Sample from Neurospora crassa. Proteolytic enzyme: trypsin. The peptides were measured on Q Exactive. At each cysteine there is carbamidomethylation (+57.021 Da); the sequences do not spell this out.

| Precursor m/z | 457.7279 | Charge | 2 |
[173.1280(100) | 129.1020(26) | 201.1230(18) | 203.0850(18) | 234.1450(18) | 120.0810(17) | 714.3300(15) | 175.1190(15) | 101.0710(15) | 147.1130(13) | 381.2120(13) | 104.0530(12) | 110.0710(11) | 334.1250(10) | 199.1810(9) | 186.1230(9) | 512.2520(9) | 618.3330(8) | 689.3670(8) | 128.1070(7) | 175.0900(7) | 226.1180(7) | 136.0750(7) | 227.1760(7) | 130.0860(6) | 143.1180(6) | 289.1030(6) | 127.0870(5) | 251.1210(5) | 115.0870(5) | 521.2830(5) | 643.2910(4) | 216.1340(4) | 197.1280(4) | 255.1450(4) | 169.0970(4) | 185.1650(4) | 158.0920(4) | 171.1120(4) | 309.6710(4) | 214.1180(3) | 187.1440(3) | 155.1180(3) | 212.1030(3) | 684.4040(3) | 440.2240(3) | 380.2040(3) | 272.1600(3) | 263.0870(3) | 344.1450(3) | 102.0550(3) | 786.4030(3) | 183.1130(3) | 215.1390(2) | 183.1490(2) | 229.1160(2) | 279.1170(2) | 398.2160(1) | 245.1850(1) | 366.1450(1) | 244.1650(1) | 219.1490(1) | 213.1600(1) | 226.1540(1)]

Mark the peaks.
104.05: M immonium, 120.08: F immonium, 129.10: y_1-H2O+, 130.09: y_1-NH3+, 143.12: int VA-CO, 147.11: y_1+, 171.11: int VA, 173.13: a_2+, 175.09: int AM-CO, 183.11: b_2-H2O+, 201.12: b_2+, 203.09: int AM, 216.13: y_2-H2O+, 234.15: y_2+, 244.17: a_3+, 251.12: int MF-CO, 263.09: int MM, 272.16: b_3+, 279.12: int MF, 334.13: int AMM, 366.15: int MFS, 381.21: y_3+, 512.25: y_4+, 643.29: y_5+, 714.33: y_6+

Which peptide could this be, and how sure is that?
TVAMMFSK - almost certain, 99%

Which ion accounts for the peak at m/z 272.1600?
The signal at m/z 272.1600 is annotated b_3+: the first 3 residues (TVA), charge 1+.

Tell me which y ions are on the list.
y1, y2, y3, y4, y5 and y6.

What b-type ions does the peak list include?
b2 and b3.